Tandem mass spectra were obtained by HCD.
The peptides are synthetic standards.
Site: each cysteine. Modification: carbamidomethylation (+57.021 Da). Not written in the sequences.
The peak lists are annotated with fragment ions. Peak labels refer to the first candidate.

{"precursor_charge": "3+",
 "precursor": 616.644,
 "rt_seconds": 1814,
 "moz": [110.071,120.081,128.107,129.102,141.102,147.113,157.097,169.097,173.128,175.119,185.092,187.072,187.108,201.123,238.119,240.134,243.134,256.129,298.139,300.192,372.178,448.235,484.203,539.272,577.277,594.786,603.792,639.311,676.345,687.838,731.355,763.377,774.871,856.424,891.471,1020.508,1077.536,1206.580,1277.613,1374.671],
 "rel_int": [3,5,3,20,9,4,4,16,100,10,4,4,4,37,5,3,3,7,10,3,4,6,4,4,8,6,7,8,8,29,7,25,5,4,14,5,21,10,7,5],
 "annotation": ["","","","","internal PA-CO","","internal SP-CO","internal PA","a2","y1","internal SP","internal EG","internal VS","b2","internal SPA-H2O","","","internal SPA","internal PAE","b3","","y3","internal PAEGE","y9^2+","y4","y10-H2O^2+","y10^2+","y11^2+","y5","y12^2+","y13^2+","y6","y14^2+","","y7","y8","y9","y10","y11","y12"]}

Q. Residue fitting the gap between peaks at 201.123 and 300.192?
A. It works out to 99.069, which fits valine (V) (residue mass 99.068).

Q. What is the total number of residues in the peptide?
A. It has 17 residues.

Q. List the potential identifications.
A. SLVSSPAEGEKSVECLR (confidence 99%)

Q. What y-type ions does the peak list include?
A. y1, y3, y4, y5, y6, y7, y8, y9, y10, y11, y12, y13 and y14.